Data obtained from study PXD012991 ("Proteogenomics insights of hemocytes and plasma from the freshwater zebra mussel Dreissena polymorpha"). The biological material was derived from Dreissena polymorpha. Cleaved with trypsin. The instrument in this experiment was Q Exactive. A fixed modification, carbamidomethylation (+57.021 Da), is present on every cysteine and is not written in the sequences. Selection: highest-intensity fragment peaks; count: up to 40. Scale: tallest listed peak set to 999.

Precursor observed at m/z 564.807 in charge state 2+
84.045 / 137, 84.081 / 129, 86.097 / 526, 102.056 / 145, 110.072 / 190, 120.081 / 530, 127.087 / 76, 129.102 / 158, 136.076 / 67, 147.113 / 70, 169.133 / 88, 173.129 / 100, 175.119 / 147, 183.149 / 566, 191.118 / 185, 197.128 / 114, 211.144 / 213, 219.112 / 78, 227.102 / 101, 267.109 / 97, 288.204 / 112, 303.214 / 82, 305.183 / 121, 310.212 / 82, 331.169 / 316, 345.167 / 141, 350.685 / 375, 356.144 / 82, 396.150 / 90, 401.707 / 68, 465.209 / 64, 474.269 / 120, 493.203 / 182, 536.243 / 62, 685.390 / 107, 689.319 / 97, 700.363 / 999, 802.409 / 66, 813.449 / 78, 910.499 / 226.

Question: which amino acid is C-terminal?
R = arginine.

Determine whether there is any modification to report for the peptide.
No modification to report.

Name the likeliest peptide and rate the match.
FAPLPEGELR (very high)

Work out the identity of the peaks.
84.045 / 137 [Imm-E-H2O], 84.081 / 129 [unknown], 86.097 / 526 [Imm-L/I], 102.056 / 145 [Imm-E], 110.072 / 190 [unknown], 120.081 / 530 [Imm-F], 127.087 / 76 [unknown], 129.102 / 158 [unknown], 136.076 / 67 [unknown], 147.113 / 70 [unknown], 169.133 / 88 [unknown], 173.129 / 100 [unknown], 175.119 / 147 [y1], 183.149 / 566 [int(PL-CO)], 191.118 / 185 [a2], 197.128 / 114 [unknown], 211.144 / 213 [int(PL)], 219.112 / 78 [b2], 227.102 / 101 [int(PE)], 267.109 / 97 [unknown], 288.204 / 112 [y2], 303.214 / 82 [unknown], 305.183 / 121 [unknown], 310.212 / 82 [unknown], 331.169 / 316 [unknown], 345.167 / 141 [unknown], 350.685 / 375 [y6 2+], 356.144 / 82 [unknown], 396.150 / 90 [unknown], 401.707 / 68 [unknown], 465.209 / 64 [unknown], 474.269 / 120 [y4], 493.203 / 182 [unknown], 536.243 / 62 [unknown], 685.390 / 107 [unknown], 689.319 / 97 [unknown], 700.363 / 999 [y6], 802.409 / 66 [unknown], 813.449 / 78 [y7], 910.499 / 226 [y8].

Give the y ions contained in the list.
y1, y2, y4, y6, y7 and y8.

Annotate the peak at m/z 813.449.
Peak at m/z 813.449, assigned y7: the last 7 residues (LPEGELR), charge 1+.

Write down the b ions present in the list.
b2.